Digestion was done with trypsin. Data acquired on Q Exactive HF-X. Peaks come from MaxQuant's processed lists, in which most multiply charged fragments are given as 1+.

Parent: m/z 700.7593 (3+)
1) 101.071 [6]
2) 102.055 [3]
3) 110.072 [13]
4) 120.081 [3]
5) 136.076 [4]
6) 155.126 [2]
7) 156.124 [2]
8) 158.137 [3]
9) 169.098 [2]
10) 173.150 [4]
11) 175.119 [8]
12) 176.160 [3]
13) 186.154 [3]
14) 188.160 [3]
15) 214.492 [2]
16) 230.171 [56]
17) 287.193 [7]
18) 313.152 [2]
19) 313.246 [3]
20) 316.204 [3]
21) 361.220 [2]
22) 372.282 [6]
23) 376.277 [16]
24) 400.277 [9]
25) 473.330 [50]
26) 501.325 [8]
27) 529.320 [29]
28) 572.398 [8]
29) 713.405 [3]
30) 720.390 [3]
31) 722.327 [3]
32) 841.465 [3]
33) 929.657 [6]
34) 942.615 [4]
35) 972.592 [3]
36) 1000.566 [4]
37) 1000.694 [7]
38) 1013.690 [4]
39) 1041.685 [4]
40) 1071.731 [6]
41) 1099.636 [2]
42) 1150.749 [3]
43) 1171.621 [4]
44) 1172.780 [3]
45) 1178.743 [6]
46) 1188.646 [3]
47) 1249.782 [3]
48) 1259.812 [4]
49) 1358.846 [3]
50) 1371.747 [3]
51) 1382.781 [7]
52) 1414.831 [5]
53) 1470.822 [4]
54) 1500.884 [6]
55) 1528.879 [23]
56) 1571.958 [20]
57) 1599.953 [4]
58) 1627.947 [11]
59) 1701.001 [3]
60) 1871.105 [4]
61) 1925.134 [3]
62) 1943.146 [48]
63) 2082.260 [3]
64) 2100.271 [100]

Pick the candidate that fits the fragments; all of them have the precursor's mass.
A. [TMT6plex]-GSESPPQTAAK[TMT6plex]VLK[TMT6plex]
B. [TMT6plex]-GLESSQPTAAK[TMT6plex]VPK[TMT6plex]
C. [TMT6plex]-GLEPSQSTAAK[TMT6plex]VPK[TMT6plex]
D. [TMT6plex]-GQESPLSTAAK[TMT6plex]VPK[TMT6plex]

[TMT6plex]-GLEPSQSTAAK[TMT6plex]VPK[TMT6plex], listed as C.

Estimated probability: 0.99
Fragment matches: 101.071 = Q immonium | 102.055 = E immonium | 230.171 = tag ion | 287.193 = b1 | 313.152 = PSQ internal | 372.282 = a2 | 376.277 = y1 | 400.277 = b2 | 473.330 = y2 | 501.325 = a3 | 529.320 = b3 | 572.398 = y3 | 713.405 = b5 | 841.465 = b6 | 929.657 = y4 | 1000.694 = y5 | 1071.731 = y6 | 1171.621 = b10 | 1172.780 = y7 | 1259.812 = y8 | 1500.884 = a11 | 1528.879 = b11 | 1571.958 = y11 | 1599.953 = a12 | 1627.947 = b12 | 1701.001 = y12 | 2100.271 = p